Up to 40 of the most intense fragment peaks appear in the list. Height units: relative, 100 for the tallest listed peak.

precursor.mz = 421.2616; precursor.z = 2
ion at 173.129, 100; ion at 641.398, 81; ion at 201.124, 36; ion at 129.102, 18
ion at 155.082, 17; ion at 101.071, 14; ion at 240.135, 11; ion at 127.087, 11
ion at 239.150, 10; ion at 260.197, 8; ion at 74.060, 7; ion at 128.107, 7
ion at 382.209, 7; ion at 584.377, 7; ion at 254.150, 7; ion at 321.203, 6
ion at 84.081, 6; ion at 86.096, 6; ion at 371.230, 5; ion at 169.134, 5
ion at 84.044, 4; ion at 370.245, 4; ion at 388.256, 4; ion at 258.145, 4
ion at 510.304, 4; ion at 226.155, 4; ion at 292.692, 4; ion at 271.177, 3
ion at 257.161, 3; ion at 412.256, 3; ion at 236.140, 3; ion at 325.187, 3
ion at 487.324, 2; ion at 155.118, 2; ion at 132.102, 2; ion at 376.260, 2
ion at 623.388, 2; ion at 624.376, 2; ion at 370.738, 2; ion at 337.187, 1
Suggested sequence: TVGPVQKL (confidence 99%)
Modifications: none
Theoretical neutral mass: 840.5069 Da
Intensity explained: 86%
Organism: Homo sapiens
Neutral mass: 840.509 Da
Order not shown by the fragments: none
Peak labels:
ion at 173.129, 100 "a2"; ion at 641.398, 81 "y6"; ion at 201.124, 36 "b2"; ion at 129.102, 18 "?"
ion at 155.082, 17 "internal-GP"; ion at 101.071, 14 "immonium Q"; ion at 240.135, 11 "b3-H2O"; ion at 127.087, 11 "internal-GP-CO"
ion at 239.150, 10 "?"; ion at 260.197, 8 "y2"; ion at 74.060, 7 "a1"; ion at 128.107, 7 "?"
ion at 382.209, 7 "internal-GPVQ"; ion at 584.377, 7 "y5"; ion at 254.150, 7 "internal-VGP"; ion at 321.203, 6 "y6++"
ion at 84.081, 6 "immonium K-NH3"; ion at 86.096, 6 "immonium L/I"; ion at 371.230, 5 "y3-NH3"; ion at 169.134, 5 "?"
ion at 84.044, 4 "immonium Q-NH3"; ion at 370.245, 4 "y3-H2O"; ion at 388.256, 4 "y3"; ion at 258.145, 4 "b3"
ion at 510.304, 4 "?"; ion at 226.155, 4 "?"; ion at 292.692, 4 "y5++"; ion at 271.177, 3 "?"
ion at 257.161, 3 "internal-QK"; ion at 412.256, 3 "p-H2O++"; ion at 236.140, 3 "?"; ion at 325.187, 3 "internal-PVQ"
ion at 487.324, 2 "y4"; ion at 155.118, 2 "?"; ion at 132.102, 2 "y1"; ion at 376.260, 2 "?"
ion at 623.388, 2 "?"; ion at 624.376, 2 "y6-NH3"; ion at 370.738, 2 "y7++"; ion at 337.187, 1 "b4-H2O"

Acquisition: The sample under study is from Homo sapiens. Conditions of this sample: run type: fraction series; strain: SK-N-MC expressing HLA-A*02:01; material: cells; health: Ewing sarcoma; treatment: interferon gamma; dose: 100 IU/mL; time: 24 h; extract: HLA class I peptides (bb7.2 immunoprecipitation); fraction: 4. No enzymatic digestion preceded the measurement of these peptides. MS2 spectra: HCD, acquired on Orbitrap Fusion.